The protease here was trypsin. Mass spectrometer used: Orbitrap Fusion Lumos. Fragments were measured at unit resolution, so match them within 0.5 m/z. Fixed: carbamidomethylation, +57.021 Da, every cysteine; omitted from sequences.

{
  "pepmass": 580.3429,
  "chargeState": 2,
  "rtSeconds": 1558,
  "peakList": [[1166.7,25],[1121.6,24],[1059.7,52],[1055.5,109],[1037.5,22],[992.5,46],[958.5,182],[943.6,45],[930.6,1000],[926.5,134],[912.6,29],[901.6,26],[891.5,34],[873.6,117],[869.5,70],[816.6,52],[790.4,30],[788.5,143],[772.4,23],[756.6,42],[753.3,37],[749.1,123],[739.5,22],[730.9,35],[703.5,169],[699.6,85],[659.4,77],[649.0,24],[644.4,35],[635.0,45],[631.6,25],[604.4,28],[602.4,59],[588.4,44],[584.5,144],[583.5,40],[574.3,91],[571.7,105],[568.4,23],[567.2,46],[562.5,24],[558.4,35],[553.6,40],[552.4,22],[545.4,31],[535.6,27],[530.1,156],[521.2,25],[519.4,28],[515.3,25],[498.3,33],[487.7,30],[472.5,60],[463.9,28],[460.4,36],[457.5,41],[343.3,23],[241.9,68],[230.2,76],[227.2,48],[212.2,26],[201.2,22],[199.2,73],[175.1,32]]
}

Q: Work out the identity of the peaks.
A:
| m/z | ion |
|---|---|
| 175.1 | y(1) |
| 212.2 | b(2)-H2O |
| 230.2 | b(2) |
| 498.3 | y(4)-NH3 |
| 515.3 | y(4) |
| 530.1 | y(10) 2+ |
| 558.4 | b(6) |
| 571.7 | parent-H2O 2+ |
| 602.4 | y(5) |
| 703.5 | y(6) |
| 816.6 | y(7) |
| 869.5 | b(9)-NH3 |
| 873.6 | y(8) |
| 912.6 | y(9)-H2O |
| 930.6 | y(9) |

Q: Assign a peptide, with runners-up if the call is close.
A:
1. TKGGLTSLQVR	99%